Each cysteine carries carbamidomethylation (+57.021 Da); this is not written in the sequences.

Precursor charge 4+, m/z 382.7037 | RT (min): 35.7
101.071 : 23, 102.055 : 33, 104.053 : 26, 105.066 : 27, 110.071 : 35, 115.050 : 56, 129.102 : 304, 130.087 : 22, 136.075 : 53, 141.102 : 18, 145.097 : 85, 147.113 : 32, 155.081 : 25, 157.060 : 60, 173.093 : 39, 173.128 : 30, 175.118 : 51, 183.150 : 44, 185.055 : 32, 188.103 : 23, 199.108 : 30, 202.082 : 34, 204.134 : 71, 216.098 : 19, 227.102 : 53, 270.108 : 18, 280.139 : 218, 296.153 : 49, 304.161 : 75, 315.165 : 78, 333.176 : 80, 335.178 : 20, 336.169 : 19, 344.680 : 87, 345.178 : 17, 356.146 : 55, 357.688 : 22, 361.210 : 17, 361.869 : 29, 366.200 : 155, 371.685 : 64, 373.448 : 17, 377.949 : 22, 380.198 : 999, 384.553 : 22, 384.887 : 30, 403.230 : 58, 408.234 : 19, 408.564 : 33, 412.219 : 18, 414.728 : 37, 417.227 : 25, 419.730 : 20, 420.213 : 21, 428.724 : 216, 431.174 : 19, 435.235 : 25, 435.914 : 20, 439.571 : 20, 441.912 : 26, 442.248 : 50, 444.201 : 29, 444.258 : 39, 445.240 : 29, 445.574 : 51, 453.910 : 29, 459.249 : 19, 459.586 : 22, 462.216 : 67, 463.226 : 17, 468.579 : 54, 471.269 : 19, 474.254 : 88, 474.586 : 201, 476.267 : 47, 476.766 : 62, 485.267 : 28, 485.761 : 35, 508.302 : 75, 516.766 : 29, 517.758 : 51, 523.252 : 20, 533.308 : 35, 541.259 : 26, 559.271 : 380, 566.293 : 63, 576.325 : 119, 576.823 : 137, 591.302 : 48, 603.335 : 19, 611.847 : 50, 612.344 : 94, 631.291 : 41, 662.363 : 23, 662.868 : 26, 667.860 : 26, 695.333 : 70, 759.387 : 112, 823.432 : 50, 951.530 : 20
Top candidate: KGPNHGPAPIPEEGK
How sure: near certain, 99%
Molecular formula: C67H106N20O21; Precursor mass error: +1.0 ppm; Bonds covered: 10 of 14; Precursor neutral mass: 1526.786 Da
Marked peaks: 102.06 = immonium E, 110.07 = immonium H, 129.10 = y1-H2O, 130.09 = y1-NH3, 147.11 = y1, 155.08 = int GP, 199.11 = int PE-CO, 204.13 = y2, 227.10 = int PE, 280.14 = y5++, 296.15 = b6++, 315.17 = y3-H2O, 333.18 = y3, 336.17 = b7-NH3++, 344.68 = b7++, 356.15 = int PEE, 371.69 = b8-NH3++, 380.20 = b8++, 420.21 = b9-NH3++, 428.72 = b9++, 462.22 = y4, 485.27 = b10++, 541.26 = y5-H2O, 559.27 = y5, 566.29 = y11++, 591.30 = b6, 759.39 = b8

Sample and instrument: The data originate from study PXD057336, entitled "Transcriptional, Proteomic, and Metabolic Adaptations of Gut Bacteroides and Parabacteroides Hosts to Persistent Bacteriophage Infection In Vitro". Digest: trypsin. Precursors were fragmented using HCD; instrument: Orbitrap Exploris 480.